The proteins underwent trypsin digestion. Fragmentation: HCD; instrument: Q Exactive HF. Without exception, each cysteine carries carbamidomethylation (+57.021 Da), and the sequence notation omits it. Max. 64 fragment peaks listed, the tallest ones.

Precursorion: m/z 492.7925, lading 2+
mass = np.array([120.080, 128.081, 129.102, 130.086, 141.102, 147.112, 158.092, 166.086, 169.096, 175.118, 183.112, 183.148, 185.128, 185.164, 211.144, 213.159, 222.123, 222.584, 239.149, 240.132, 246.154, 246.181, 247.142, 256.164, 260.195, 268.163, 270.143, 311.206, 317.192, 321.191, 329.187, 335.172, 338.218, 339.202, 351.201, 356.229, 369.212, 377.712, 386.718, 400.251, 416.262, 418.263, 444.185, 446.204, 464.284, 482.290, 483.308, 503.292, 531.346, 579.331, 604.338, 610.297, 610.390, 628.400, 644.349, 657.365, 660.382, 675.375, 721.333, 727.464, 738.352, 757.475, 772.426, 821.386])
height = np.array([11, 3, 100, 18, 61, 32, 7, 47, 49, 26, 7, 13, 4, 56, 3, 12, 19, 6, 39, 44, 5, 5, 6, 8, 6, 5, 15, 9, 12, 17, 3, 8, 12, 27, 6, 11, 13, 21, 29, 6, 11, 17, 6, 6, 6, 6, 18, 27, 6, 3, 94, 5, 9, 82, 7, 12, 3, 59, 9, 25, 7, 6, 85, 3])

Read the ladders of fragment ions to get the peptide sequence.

The precursor appears at m/z 492.7925 with charge 2+; its neutral mass is 983.570 Da.

y ladder (C-terminus first), start = water + proton (19.018):
y1 175.118: +156.100 = R
y2 246.154: +71.036 = A
y3 317.192: +71.038 = A
y4 416.262: +99.070 = V
y5 503.292: +87.030 = S
y6 604.338: +101.046 = T
y7 675.375: +71.037 = A
y8 772.426: +97.051 = P
Gap between the last y ion and the whole peptide (MH+): 212.15 = a gap consistent with L/I + V

The b ladder begins at 1.007 (a proton) and is read from the N-terminus:
b2 213.159: +212.152 = a gap consistent with L/I + V
b 482.290: +269.131 = a gap, left open

These singly charged ions give only part of the sequence: [gap 212.152]PATSVAAR.

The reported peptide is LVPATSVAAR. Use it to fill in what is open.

212.152: LV, 212.152 by calculation
Total: 983.576 Da calculated, 983.570 Da from the precursor.

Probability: 0.99
Fragment matches: y1+ 175.118, y2+ 246.154, y3+ 317.192, y4+ 416.262, y5+ 503.292, y6+ 604.338, y7+ 675.375, y8+ 772.426, y8++ 386.718, b2+ 213.159, b5+ 482.290, y1-NH3+ 158.092, y7-H2O+ 657.365, y7-H2O++ 329.187, y8-H2O++ 377.712, b5-H2O+ 464.284, a2+ 185.164, internal-VPA 268.163, internal-PAT 270.143, internal-VPAT 369.212